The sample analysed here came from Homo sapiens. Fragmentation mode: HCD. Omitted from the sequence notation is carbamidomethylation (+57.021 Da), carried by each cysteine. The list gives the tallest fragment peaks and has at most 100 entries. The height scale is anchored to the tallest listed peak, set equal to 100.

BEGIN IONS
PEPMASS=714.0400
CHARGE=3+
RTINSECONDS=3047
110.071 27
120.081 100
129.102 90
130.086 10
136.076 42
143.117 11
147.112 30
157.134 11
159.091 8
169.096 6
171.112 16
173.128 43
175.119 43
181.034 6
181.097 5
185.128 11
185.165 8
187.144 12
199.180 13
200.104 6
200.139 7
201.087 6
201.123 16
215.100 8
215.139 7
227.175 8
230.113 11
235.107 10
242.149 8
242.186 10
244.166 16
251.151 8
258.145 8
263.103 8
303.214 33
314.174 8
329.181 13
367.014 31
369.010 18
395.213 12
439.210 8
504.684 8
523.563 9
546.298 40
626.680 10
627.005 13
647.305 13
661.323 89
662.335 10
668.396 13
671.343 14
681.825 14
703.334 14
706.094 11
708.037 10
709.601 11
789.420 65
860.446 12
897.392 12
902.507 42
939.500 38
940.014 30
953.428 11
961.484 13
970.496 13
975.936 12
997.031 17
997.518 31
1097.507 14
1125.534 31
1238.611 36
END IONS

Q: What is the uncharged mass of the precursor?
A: Take the m/z, subtract 1.00728, multiply what remains by 3, and you get 2139.098 Da.

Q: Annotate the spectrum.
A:
mz,ion
147.112,y1 +K
303.214,y2 +R
546.298,y4 +QD
661.323,y5 +D
789.420,y6 +K
395.213,y6++
902.507,y7 +I
939.500,y15++
626.680,y15+++
997.031,y16++ +D
263.103,b2 +FD
1125.534,b9
1238.611,b10 +I
997.518,b16++
129.102,y1-H2O
130.086,y1-NH3
235.107,a2
708.037,precursor-H2O+++
199.180,int. LI-CO
227.175,int. LI
242.186,int. IK
120.081,imm(F)
136.076,imm(Y)

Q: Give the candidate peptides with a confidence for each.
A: FDEYGRPFLIIKDQDRK
Probability correct: 0.99